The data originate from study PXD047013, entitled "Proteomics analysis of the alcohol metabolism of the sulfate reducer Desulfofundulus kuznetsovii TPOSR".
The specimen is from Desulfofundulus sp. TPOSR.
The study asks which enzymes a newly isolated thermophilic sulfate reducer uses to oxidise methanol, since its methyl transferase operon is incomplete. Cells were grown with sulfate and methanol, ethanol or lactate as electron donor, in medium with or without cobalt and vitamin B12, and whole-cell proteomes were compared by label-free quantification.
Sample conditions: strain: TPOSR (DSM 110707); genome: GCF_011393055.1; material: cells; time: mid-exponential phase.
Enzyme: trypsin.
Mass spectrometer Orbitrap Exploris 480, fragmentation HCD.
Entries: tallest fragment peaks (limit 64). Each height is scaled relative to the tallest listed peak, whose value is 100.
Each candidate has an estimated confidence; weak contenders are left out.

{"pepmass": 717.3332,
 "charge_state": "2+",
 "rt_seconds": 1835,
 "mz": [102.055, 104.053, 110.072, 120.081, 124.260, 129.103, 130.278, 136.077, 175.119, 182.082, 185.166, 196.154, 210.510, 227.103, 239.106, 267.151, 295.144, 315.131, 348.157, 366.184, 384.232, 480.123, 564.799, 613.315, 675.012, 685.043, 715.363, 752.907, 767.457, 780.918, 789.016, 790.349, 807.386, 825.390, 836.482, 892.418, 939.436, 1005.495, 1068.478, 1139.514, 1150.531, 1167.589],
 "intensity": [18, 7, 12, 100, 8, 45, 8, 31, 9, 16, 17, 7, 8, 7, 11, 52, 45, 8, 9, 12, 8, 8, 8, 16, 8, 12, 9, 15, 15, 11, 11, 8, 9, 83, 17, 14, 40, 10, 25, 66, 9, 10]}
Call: FFAENPDRFAGY (near certain, 99%)
Modified residues: none
Precursor mass error: +7.4 ppm
Explained intensity: 64%
Cleavages seen: 7 of 11
Protein: DUF2680 domain-containing protein (SAMN02745219_00700, A0A1M6CJ99)
Precursor neutral mass: 1432.652 Da
Cleavage: one end was not made by the enzyme
Residues whose order the peaks leave open: P6-D7, R8-A10
Annotated peaks: imm(E) at 102.06, imm(F) at 120.08, imm(Y) at 136.08, y1 at 182.08, y2 at 239.11, a2 at 267.15, b2 at 295.14, internal AEN at 315.13, internal FAE at 348.16, b3 at 366.18, y5 at 613.32, y7-H2O at 807.39, y7 at 825.39, y8 at 939.44, y9 at 1068.48, y10 at 1139.51